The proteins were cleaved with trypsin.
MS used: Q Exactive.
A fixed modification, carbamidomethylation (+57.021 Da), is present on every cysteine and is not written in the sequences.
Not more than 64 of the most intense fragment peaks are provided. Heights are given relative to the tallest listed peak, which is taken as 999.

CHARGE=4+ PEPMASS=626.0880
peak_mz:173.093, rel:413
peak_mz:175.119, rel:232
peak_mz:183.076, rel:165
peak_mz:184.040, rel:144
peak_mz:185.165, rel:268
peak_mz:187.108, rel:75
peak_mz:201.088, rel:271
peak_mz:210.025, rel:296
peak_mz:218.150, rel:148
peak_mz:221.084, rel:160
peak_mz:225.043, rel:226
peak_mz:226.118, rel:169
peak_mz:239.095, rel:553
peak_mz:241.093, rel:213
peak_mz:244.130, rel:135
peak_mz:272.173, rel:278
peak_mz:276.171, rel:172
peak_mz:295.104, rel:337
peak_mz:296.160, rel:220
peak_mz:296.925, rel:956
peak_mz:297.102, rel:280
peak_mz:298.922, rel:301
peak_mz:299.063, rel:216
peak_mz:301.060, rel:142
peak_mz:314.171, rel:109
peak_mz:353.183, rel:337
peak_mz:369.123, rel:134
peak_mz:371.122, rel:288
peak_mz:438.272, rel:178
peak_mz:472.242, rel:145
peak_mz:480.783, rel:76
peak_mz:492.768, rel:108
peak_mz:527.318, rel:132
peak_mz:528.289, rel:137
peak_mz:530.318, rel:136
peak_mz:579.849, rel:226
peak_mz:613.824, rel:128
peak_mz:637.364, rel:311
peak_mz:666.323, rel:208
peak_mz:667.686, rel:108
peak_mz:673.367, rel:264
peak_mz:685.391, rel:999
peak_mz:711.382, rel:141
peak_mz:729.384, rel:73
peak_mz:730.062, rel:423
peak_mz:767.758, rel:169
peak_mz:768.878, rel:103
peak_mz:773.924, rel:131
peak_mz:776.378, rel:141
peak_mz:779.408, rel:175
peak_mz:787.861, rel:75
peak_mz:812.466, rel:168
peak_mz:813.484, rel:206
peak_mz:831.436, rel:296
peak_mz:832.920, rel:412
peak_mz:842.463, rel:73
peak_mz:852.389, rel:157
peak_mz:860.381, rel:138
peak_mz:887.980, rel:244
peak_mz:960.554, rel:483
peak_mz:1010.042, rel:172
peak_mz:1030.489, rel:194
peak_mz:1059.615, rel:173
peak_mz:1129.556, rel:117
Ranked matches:
1) EALGIDKIDSWDVVFKPEQLAK (very high)
Theoretical neutral mass: 2500.3213 Da; Precursor error: +0.6 ppm; Matched intensity: 41%; Cleavages seen: 13 of 21; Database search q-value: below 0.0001; Measured neutral mass: 2500.323 Da
Fragment ions:
m/z 173.09: a2
m/z 183.08: b2-H2O
m/z 201.09: b2
m/z 218.15: y2
m/z 296.16: b3-H2O
m/z 314.17: b3
m/z 353.18: b4-H2O
m/z 472.24: DKID internal
m/z 480.78: y8++
m/z 530.32: y9++
m/z 579.85: y10++
m/z 637.36: y11++
m/z 673.37: y17+++
m/z 685.39: y6
m/z 730.06: y19+++
m/z 767.76: y20+++
m/z 773.92: y13++
m/z 813.48: y7
m/z 831.44: y14++
m/z 887.98: y15++
m/z 960.55: y8
m/z 1059.62: y9